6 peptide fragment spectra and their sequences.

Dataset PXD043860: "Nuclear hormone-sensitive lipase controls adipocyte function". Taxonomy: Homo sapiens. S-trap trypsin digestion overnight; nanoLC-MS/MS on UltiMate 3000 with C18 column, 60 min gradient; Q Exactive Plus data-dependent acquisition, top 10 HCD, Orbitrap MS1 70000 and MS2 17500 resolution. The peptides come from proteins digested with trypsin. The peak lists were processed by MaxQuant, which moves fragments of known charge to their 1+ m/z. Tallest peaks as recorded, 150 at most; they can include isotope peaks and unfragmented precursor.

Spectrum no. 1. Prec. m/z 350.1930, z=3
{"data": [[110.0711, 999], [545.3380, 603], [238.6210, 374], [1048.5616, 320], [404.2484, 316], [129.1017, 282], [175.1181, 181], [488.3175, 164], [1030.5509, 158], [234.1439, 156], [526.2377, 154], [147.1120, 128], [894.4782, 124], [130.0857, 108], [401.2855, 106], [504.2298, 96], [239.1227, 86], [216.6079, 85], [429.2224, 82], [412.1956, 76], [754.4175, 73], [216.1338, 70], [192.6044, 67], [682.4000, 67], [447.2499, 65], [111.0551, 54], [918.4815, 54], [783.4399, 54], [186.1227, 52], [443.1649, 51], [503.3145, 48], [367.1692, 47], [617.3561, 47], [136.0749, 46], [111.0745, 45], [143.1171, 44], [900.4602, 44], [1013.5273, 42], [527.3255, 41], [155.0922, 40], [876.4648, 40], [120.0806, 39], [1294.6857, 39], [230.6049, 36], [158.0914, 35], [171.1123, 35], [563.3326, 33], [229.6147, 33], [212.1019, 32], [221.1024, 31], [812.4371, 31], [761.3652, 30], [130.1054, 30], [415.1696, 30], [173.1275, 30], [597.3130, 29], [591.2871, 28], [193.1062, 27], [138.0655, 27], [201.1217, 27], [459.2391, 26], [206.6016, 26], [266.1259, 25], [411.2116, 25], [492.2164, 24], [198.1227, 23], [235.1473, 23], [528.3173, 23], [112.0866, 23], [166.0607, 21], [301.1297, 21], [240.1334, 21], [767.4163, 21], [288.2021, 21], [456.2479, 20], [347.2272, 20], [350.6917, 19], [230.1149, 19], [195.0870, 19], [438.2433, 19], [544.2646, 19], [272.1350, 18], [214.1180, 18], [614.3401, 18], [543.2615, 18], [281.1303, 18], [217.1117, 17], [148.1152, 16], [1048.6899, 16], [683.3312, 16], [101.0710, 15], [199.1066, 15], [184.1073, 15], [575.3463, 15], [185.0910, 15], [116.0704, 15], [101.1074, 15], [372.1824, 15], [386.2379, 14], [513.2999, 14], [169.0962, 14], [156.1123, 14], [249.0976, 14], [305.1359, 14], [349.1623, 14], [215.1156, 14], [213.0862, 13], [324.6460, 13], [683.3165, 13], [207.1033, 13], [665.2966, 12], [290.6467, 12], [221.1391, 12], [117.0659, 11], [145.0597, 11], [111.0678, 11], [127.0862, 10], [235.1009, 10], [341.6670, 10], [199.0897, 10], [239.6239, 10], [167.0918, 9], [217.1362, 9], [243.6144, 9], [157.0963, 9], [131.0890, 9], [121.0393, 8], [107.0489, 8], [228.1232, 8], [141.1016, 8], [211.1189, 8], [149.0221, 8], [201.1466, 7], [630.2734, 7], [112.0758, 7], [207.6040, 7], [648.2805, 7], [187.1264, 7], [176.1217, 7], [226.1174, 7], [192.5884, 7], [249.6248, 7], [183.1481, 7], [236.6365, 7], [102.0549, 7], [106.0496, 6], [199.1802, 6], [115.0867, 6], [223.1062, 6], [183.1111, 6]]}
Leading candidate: HQTHGSLLR (0.99)
PTMs: none | Formula: C44H73N17O13 | Share of listed intensity explained: 46% | Measured neutral mass: 1047.557 Da
Annotated peaks: 175.1181 y1 | 288.2021 y2 | 401.2855 y3 | 201.1466 y3++ | 488.3175 y4 | 545.3380 y5 | 682.4000 y6 | 783.4399 y7 | 456.2479 y8++ | 266.1259 b2 | 367.1692 b3 | 504.2298 b4 | 281.1303 b5++ | 648.2805 b6 | 324.6460 b6++ | 761.3652 b7 | 158.0914 y1-NH3 | 527.3255 y5-H2O | 528.3173 y5-NH3 | 894.4782 y8-NH3 | 447.2499 y8-H2O++ | 249.0976 b2-NH3 | 243.6144 b4-H2O++ | 630.2734 b6-H2O | 372.1824 b7-H2O++ | 429.2224 b8-NH3++ | 1048.5616 p | 117.0659 internal-GS-CO | 145.0597 internal-GS | 167.0918 internal-HG-CO | 173.1275 internal-SL-CO | 183.1111 internal-SL-H2O | 195.0870 internal-HG | 201.1217 internal-SL | 212.1019 internal-QT-H2O | 230.1149 internal-QT | 101.0710 immonium Q | 110.0711 immonium H | 112.0866 immonium R-NH3 | 111.0745 immonium H isotope | 176.1217 y1 isotope

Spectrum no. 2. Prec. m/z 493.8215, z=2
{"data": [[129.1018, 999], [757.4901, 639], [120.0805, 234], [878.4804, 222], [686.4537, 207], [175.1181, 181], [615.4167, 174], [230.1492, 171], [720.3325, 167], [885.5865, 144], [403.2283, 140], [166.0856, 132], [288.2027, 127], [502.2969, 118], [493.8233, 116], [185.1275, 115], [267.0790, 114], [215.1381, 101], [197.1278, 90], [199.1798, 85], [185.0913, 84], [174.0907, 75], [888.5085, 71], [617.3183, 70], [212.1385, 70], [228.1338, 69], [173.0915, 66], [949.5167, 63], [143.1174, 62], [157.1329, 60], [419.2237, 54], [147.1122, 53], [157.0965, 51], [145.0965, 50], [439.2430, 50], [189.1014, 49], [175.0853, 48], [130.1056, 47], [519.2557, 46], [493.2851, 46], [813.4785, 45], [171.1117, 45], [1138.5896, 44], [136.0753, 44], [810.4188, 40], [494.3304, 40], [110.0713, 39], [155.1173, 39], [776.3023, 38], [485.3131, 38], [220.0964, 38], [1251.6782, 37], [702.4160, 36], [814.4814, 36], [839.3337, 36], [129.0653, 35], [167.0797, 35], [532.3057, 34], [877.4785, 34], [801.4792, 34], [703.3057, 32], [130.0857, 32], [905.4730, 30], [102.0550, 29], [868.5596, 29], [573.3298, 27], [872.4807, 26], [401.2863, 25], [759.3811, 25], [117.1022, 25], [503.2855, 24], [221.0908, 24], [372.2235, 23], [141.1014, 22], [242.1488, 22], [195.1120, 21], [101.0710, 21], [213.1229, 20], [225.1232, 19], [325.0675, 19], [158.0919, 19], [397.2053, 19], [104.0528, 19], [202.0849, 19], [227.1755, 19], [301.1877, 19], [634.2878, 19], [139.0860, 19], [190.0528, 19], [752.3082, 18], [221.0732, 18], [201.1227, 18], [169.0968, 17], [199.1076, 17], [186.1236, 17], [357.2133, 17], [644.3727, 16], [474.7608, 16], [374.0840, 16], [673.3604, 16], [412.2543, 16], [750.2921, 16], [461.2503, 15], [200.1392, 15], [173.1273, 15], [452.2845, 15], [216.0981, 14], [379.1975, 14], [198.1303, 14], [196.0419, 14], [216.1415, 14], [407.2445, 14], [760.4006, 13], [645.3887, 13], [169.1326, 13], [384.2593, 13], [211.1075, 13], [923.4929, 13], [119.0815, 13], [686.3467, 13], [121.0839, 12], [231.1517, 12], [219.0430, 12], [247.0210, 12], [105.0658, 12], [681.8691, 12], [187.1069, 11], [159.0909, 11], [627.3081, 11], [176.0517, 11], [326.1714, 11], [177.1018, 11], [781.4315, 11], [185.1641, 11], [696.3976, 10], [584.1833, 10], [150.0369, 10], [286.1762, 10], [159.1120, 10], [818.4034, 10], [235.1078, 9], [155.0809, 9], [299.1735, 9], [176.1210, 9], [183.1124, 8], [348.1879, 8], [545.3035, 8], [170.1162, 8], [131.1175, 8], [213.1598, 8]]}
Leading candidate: TKAALTIIR (0.99)
PTMs: none | Formula: C44H83N13O12 | Share of listed intensity explained: 26% | Measured neutral mass: 985.628 Da
Annotated peaks: 175.1181 y1 | 288.2027 y2 | 401.2863 y3 | 615.4167 y5 | 686.4537 y6 | 757.4901 y7 | 885.5865 y8 | 230.1492 b2 | 301.1877 b3 | 372.2235 b4 | 158.0919 y1-NH3 | 384.2593 y3-NH3 | 868.5596 y8-NH3 | 212.1385 b2-H2O | 213.1229 b2-NH3 | 493.8233 p++ | 286.1762 internal-ALT | 357.2133 internal-AALT | 176.1210 y1 isotope | 231.1517 b2 isotope

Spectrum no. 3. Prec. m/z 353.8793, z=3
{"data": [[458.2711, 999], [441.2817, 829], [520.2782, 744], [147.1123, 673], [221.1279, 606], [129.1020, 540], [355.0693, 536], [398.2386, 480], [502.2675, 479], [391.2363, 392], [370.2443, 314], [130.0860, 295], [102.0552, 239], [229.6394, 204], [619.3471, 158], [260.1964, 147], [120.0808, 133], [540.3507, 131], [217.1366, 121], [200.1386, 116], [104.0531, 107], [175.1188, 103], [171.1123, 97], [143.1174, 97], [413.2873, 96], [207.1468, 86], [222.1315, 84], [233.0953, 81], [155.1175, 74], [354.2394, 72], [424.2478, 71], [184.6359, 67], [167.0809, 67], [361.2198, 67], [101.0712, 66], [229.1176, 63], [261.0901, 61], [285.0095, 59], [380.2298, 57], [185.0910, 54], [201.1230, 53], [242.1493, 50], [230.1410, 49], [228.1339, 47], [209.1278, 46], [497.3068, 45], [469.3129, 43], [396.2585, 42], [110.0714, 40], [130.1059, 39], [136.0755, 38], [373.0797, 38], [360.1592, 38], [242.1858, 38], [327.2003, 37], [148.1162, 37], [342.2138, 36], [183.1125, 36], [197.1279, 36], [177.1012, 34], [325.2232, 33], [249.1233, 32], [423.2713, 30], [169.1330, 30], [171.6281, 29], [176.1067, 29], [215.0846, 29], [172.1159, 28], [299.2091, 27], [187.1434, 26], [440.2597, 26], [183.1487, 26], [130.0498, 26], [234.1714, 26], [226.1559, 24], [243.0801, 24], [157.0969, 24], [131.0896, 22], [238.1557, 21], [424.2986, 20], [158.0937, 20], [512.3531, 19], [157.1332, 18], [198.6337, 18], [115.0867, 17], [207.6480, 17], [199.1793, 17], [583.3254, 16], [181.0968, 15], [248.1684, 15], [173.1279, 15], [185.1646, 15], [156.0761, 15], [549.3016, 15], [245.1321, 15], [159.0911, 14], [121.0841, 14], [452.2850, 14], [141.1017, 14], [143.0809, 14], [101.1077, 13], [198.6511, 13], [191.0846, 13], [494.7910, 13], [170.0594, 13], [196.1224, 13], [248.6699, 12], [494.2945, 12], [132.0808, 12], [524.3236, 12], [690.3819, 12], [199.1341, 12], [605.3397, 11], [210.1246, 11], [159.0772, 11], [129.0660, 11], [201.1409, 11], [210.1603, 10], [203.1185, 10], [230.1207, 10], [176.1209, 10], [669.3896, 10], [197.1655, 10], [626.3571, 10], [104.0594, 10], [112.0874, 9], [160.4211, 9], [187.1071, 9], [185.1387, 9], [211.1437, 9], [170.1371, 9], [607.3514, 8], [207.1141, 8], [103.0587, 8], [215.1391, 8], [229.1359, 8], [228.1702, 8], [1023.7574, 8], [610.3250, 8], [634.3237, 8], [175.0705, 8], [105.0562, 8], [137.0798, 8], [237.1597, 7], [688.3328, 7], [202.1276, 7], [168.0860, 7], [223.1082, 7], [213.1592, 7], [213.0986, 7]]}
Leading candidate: AKVAAVEMLK (0.99)
PTMs: none | Formula: C47H86N12O13S | Share of listed intensity explained: 54% | Measured neutral mass: 1058.616 Da
Annotated peaks: 147.1123 y1 | 260.1964 y2 | 391.2363 y3 | 196.1224 y3++ | 520.2782 y4 | 619.3471 y5 | 690.3819 y6 | 494.7910 y9++ | 200.1386 b2 | 299.2091 b3 | 370.2443 b4 | 441.2817 b5 | 540.3507 b6 | 669.3896 b7 | 129.1020 y1-H2O | 130.0860 y1-NH3 | 242.1858 y2-H2O | 502.2675 y4-H2O | 183.1125 b2-NH3 | 141.1017 b3-H2O++ | 423.2713 b5-H2O | 413.2873 a5 | 512.3531 a6 | 115.0867 internal-AA-CO | 143.0809 internal-AA | 143.1174 internal-VA-CO | 171.1123 internal-VA | 201.1230 internal-VE-CO | 217.1366 internal-ML-CO | 228.1702 internal-KV | 229.1176 internal-VE | 233.0953 internal-EM-CO | 242.1493 internal-VAA | 243.0801 internal-EM-H2O | 245.1321 internal-ML | 261.0901 internal-EM | 360.1592 internal-VEM | 101.1077 immonium K | 102.0552 immonium E | 104.0531 immonium M | 103.0587 immonium E isotope | 105.0562 immonium M isotope | 130.1059 y1-H2O isotope | 131.0896 y1-NH3 isotope | 148.1162 y1 isotope | 172.1159 internal-VA isotope | 201.1409 b2 isotope | 202.1276 internal-VE-CO isotope | 230.1207 internal-VE isotope

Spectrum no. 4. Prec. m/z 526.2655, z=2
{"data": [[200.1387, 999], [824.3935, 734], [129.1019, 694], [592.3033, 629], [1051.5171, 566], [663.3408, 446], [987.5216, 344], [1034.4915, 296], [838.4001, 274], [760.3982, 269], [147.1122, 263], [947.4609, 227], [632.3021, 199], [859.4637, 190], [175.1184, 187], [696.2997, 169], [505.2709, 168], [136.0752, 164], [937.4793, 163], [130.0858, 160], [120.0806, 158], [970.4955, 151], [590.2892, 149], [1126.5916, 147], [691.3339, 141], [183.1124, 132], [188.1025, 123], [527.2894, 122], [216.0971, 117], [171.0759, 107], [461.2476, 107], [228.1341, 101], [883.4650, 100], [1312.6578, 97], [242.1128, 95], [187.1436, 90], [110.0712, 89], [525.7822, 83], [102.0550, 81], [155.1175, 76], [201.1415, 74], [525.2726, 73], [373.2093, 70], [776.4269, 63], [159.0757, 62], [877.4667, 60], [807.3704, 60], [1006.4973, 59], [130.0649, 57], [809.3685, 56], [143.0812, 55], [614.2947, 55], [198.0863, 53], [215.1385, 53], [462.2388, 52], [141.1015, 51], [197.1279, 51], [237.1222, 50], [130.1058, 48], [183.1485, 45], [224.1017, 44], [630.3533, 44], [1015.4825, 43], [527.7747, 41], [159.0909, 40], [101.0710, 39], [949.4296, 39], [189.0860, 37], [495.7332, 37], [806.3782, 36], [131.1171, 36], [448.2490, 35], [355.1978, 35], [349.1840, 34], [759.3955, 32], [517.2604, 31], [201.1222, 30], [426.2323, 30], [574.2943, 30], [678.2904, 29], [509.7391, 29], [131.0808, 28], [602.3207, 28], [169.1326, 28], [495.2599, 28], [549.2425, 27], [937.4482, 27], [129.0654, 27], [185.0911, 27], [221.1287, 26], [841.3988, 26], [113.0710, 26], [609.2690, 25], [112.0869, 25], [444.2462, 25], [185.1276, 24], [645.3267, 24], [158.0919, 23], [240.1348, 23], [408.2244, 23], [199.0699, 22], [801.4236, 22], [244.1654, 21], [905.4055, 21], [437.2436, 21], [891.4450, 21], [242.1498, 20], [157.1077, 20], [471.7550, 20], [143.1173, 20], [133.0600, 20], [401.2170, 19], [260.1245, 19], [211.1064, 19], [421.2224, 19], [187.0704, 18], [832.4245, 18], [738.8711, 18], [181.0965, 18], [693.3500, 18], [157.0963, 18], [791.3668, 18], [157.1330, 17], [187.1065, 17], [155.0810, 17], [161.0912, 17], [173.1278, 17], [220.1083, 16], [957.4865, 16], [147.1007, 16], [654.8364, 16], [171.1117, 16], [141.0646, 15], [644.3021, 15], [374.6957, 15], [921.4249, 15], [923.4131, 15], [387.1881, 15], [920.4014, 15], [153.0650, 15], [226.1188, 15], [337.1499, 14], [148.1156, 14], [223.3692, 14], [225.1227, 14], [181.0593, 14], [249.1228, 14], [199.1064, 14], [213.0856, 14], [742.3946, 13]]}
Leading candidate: NIKSM[Oxidation]WEK (0.99)
PTMs: oxidation on M5 | Formula: C46H74N12O14S | Share of listed intensity explained: 40% | Measured neutral mass: 1050.516 Da
Annotated peaks: 147.1122 y1 | 462.2388 y3 | 609.2690 y4 | 696.2997 y5 | 824.3935 y6 | 937.4793 y7 | 228.1341 b2 | 590.2892 b5 | 905.4055 b7 | 129.1019 y1-H2O | 130.0858 y1-NH3 | 632.3021 y5-CH4SO | 678.2904 y5-H2O | 760.3982 y6-CH4SO | 806.3782 y6-H2O | 807.3704 y6-NH3 | 211.1064 b2-NH3 | 426.2323 b4-NH3 | 200.1387 a2 | 517.2604 p-H2O++ | 1051.5171 p | 102.0550 immonium E | 159.0909 immonium W | 130.1058 y1-H2O isotope | 148.1156 y1 isotope | 201.1415 a2 isotope

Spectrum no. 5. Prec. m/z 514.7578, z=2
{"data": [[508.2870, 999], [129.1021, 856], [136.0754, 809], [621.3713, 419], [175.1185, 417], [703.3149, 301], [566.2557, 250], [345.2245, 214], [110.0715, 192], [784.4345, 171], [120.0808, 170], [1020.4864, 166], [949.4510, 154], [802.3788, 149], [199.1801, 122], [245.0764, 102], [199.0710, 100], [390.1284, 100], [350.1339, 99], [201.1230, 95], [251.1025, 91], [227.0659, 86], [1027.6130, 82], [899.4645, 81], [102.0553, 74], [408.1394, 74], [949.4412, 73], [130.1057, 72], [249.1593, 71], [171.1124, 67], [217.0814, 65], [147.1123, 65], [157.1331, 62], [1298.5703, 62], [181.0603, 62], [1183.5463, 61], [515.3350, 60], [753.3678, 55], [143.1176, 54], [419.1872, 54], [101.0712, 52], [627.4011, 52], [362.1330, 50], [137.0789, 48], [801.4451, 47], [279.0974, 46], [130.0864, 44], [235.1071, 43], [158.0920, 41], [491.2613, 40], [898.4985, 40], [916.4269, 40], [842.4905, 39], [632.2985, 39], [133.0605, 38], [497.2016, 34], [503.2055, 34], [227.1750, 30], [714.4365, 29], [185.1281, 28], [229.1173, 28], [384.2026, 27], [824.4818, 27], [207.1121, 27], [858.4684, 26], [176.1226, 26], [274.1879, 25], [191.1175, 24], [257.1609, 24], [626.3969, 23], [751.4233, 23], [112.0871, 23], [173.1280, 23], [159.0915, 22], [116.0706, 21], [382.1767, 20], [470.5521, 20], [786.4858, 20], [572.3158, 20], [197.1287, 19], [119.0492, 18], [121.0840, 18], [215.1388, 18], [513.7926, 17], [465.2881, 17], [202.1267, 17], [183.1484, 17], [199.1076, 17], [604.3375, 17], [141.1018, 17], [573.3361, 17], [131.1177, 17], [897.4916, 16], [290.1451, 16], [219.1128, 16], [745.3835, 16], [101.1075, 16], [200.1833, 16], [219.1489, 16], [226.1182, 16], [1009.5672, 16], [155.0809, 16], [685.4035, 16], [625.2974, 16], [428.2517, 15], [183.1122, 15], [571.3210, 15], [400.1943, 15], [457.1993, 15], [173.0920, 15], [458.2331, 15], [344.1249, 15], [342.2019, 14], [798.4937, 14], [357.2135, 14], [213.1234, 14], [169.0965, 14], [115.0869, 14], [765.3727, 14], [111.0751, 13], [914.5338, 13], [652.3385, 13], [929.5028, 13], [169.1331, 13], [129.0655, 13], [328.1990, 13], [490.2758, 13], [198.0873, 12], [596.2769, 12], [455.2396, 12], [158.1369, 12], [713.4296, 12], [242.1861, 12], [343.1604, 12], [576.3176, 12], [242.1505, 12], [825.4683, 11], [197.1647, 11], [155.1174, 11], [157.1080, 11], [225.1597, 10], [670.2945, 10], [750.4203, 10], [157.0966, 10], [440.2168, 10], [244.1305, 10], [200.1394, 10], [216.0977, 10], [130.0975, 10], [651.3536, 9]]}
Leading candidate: EDYLYAVR (0.99)
PTMs: none | Formula: C47H69N11O15 | Share of listed intensity explained: 44% | Measured neutral mass: 1027.501 Da
Annotated peaks: 175.1185 y1 | 274.1879 y2 | 345.2245 y3 | 508.2870 y4 | 621.3713 y5 | 784.4345 y6 | 899.4645 y7 | 245.0764 b2 | 408.1394 b3 | 157.1080 y1-H2O | 158.0920 y1-NH3 | 257.1609 y2-NH3 | 328.1990 y3-NH3 | 490.2758 y4-H2O | 491.2613 y4-NH3 | 227.0659 b2-H2O | 390.1284 b3-H2O | 102.0553 a1 | 217.0814 a2 | 143.1176 internal-AV-CO | 171.1124 internal-AV | 207.1121 internal-YA-CO | 235.1071 internal-YA | 251.1025 internal-DY-CO | 279.0974 internal-DY | 440.2168 internal-YLY | 112.0871 immonium R-NH3 | 136.0754 immonium Y | 137.0789 immonium Y isotope | 176.1226 y1 isotope

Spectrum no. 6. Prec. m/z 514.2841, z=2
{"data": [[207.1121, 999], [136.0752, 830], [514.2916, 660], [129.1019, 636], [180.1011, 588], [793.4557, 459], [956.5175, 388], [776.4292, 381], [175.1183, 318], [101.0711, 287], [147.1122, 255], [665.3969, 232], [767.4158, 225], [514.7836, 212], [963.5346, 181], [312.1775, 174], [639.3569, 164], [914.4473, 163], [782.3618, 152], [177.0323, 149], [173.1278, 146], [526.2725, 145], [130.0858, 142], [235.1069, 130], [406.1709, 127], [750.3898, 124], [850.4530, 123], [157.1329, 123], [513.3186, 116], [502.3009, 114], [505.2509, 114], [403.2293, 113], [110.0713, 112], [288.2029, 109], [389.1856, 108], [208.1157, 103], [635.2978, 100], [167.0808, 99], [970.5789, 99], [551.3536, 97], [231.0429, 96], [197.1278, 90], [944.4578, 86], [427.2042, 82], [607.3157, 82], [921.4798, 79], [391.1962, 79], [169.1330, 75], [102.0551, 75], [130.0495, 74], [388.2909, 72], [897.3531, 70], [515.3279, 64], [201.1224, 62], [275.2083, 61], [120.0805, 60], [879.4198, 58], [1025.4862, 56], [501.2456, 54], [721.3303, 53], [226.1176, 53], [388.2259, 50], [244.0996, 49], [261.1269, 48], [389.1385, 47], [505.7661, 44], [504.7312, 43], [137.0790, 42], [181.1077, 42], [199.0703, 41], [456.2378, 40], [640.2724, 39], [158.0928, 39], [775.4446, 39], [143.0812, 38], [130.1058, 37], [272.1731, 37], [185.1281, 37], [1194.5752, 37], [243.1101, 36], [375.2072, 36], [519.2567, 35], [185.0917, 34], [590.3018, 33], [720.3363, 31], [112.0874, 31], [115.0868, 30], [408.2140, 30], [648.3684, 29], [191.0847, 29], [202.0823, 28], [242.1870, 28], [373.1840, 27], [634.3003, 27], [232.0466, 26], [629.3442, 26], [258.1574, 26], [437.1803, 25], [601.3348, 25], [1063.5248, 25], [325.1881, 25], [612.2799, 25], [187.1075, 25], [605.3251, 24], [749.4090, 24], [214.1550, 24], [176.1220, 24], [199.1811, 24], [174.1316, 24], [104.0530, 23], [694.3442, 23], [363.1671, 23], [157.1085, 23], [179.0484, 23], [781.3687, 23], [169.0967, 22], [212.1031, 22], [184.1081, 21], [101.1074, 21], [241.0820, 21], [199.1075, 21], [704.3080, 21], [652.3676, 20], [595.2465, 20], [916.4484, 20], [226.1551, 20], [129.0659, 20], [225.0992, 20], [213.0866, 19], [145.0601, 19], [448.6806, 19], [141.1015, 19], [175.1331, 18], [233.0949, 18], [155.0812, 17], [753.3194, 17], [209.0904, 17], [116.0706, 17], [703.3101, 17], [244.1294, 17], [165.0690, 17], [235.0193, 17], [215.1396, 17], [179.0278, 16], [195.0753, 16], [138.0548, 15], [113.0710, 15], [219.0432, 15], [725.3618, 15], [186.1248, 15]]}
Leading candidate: AYQNYIKK (0.99)
PTMs: none | Formula: C48H74N12O13 | Share of listed intensity explained: 41% | Measured neutral mass: 1026.554 Da
Annotated peaks: 147.1122 y1 | 275.2083 y2 | 388.2909 y3 | 551.3536 y4 | 665.3969 y5 | 793.4557 y6 | 956.5175 y7 | 235.1069 b2 | 363.1671 b3 | 640.2724 b5 | 129.1019 y1-H2O | 130.0858 y1-NH3 | 648.3684 y5-NH3 | 776.4292 y6-NH3 | 207.1121 a2 | 612.2799 a5 | 505.7661 p-NH3++ | 391.1962 internal-NYI | 406.1709 internal-YQN | 519.2567 internal-QNYI | 101.0711 immonium Q | 101.1074 immonium K | 136.0752 immonium Y | 130.1058 y1-H2O isotope | 137.0790 immonium Y isotope | 208.1157 a2 isotope